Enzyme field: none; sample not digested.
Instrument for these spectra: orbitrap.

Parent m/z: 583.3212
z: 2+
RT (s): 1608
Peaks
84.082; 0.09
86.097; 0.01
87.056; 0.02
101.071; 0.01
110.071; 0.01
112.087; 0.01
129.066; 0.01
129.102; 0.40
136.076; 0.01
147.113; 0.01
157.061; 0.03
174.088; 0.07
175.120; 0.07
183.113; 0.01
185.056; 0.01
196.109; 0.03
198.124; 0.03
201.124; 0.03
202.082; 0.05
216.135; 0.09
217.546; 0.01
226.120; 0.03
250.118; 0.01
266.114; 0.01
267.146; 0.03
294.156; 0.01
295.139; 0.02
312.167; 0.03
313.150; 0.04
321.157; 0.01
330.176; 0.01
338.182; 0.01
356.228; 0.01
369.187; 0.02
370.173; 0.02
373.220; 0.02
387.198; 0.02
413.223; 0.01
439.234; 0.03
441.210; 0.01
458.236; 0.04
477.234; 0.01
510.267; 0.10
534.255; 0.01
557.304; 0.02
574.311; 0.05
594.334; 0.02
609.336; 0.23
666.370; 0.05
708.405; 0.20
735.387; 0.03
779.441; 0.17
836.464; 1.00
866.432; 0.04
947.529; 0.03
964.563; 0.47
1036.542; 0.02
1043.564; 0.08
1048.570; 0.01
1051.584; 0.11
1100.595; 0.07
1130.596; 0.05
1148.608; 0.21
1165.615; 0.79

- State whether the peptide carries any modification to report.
  Nope.

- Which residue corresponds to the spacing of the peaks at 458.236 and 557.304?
  The distance between the peaks is 99.068, which fits the residue mass of valine (V), 99.068.

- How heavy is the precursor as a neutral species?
  The m/z less the proton mass (1.00728), all multiplied by 2, is 1164.628 Da.

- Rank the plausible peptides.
  NSKGAVVATYR
Confidence in the match: high
Could also be: n/a

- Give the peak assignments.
  84.082 (imm K-NH3) | 87.056 (a1) | 101.071 (internal GA-CO) | 112.087 (imm R-NH3) | 129.066 (internal GA) | 136.076 (imm Y) | 174.088 (a2) | 175.120 (y1) | 185.056 (b2-NH3) | 198.124 (internal SK-H2O) | 202.082 (b2) | 216.135 (internal SK) | 312.167 (b3-H2O) | 313.150 (b3-NH3) | 321.157 (y2-NH3) | 330.176 (b3) | 338.182 (y2) | 356.228 (internal KGAV) | 369.187 (b4-H2O) | 370.173 (b4-NH3) | 387.198 (b4) | 439.234 (y3) | 441.210 (b5-NH3) | 458.236 (b5) | 510.267 (y4) | 557.304 (b6) | 574.311 (precursor-H2O^2+) | 609.336 (y5) | 708.405 (y6) | 779.441 (y7) | 836.464 (y8) | 947.529 (y9-NH3) | 964.563 (y9) | 1051.584 (y10)

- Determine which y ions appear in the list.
  y1, y2, y3, y4, y5, y6, y7, y8, y9 and y10.